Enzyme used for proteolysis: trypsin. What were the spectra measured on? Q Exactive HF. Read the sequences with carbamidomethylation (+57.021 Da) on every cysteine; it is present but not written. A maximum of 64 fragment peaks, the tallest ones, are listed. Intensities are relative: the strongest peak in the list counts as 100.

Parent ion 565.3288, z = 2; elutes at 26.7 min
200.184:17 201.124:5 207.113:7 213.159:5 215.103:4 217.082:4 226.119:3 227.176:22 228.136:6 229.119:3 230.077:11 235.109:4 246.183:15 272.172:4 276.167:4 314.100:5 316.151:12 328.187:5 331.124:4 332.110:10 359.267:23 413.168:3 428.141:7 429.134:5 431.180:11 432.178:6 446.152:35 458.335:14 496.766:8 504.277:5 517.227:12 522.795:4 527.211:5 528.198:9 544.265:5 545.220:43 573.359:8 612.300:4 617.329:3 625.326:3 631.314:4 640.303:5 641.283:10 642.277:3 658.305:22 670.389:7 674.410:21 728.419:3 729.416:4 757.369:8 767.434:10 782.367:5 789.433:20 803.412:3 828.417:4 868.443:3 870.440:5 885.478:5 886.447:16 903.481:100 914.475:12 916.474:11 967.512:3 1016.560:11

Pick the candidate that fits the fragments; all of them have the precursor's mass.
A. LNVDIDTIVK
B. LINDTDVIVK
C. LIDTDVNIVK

The answer is B. Ion types: b and y; matched: 4 for A, 9 for B and 5 for C.

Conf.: 0.99
Peak labels: 903.481 = y8 | 446.152 = internal-NDTD | 359.267 = y3 | 227.176 = b2 | 674.410 = y6 | 789.433 = y7 | 886.447 = y8-NH3 | 246.183 = y2 | 458.335 = y4 | 316.151 = internal-TDV | 431.180 = internal-DTDV | 1016.560 = y9 | 332.110 = internal-DTD | 573.359 = y5 | 314.100 = internal-DTD-H2O | 328.187 = internal-DVI | 885.478 = y8-H2O | 331.124 = internal-NDT